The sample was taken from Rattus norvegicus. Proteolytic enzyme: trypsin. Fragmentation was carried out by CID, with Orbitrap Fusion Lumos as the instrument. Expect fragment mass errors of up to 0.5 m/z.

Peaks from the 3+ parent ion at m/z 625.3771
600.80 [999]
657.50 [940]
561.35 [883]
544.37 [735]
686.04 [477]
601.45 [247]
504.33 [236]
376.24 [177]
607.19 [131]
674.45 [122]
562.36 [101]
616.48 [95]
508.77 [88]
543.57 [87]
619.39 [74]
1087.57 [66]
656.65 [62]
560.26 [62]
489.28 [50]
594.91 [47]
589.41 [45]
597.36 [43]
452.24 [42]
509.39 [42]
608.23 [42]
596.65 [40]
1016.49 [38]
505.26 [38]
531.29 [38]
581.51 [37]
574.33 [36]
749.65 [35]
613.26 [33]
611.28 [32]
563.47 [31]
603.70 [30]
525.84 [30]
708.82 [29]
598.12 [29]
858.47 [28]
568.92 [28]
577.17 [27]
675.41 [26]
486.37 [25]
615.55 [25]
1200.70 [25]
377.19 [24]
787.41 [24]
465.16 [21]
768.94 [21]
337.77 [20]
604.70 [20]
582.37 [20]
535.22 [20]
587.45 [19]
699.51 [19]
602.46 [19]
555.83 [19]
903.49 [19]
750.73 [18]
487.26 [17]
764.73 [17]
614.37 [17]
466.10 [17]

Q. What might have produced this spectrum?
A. [+229.1629]-GIM[+15.9949]DQLIALLGQK[+229.1629]
Posterior probability: 99%
Other contenders: nothing close

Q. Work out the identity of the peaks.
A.
337.77 y4++
376.24 y1
377.19 y1 iso1
452.24 b6++
504.33 y2
505.26 y2 iso1
508.77 b7++
544.37 b8++
561.35 y3
562.36 y3 iso1
600.80 b9++
607.19 y9++
657.50 b10++
674.45 y4
675.41 y4 iso1
686.04 b11++
858.47 y6
903.49 b6
1016.49 b7
1087.57 b8
1200.70 b9

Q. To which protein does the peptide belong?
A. Galactokinase (Galk1, A0A8I6ARU6), residues 183 to 195.

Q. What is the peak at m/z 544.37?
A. You are looking at b8++ at m/z 544.37, which corresponds to the first 8 residues (GIMDQLIA), charge 2+.

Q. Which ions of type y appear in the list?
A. y1, y2, y3, y4, y6 and y9.

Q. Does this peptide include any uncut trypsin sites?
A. There are none.